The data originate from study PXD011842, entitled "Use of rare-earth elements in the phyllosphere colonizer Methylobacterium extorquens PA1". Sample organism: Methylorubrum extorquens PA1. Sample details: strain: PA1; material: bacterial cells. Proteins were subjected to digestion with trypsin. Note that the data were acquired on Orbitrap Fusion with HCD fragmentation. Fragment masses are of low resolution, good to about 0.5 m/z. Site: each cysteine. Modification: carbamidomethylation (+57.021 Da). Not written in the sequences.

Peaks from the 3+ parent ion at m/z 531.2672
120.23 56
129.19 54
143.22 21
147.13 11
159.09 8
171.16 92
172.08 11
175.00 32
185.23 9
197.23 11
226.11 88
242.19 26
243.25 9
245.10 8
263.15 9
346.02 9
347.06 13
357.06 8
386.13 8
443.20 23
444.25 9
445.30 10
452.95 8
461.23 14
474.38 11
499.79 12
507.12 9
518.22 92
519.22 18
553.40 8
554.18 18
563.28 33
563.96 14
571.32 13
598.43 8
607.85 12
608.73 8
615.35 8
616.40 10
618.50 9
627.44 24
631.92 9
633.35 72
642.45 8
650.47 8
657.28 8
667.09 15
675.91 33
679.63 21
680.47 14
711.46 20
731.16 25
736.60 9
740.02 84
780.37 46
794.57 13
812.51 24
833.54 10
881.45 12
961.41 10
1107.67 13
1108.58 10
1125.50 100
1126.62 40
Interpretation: LGAPKPFTFDGNGDR
Reliability: firm, 99%
Modified residues: none | Molecular formula: C71H106N20O22 | Mass error: +0.4 ppm | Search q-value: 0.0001 | From protein: Sulfite reductase [NADPH] hemoprotein beta-component (cysI, A9W4X6) | Residues: 365-379 | Protein's organism: Methylorubrum extorquens | Neutral mass: 1590.780 Da | Order not fixed by the main ion series: P6-F7, N12-D14
Fragment assignments:
120.23 56 F immonium
129.19 54 unknown
143.22 21 a_2
147.13 11 unknown
159.09 8 unknown
171.16 92 b_2
172.08 11 unknown
175.00 32 y_1
185.23 9 unknown
197.23 11 unknown
226.11 88 unknown
242.19 26 b_3
243.25 9 unknown
245.10 8 unknown
263.15 9 unknown
346.02 9 unknown
347.06 13 unknown
357.06 8 unknown
386.13 8 unknown
443.20 23 y_4-H2O
444.25 9 unknown
445.30 10 unknown
452.95 8 unknown
461.23 14 y_4
474.38 11 unknown
499.79 12 unknown
507.12 9 unknown
518.22 92 y_5
519.22 18 y_5 13C
553.40 8 unknown
554.18 18 unknown
563.28 33 y_10 2+
563.96 14 unknown
571.32 13 unknown
598.43 8 unknown
607.85 12 unknown
608.73 8 unknown
615.35 8 y_6-H2O
616.40 10 unknown
618.50 9 y_11-H2O 2+
627.44 24 y_11 2+
631.92 9 unknown
633.35 72 y_6
642.45 8 unknown
650.47 8 unknown
657.28 8 unknown
667.09 15 unknown
675.91 33 y_12 2+
679.63 21 unknown
680.47 14 unknown
711.46 20 b_7 or y_13 2+
731.16 25 unknown
736.60 9 unknown
740.02 84 y_14 2+
780.37 46 y_7
794.57 13 unknown
812.51 24 b_8
833.54 10 unknown
881.45 12 y_8
961.41 10 unknown
1107.67 13 unknown
1108.58 10 unknown
1125.50 100 y_10
1126.62 40 y_10 13C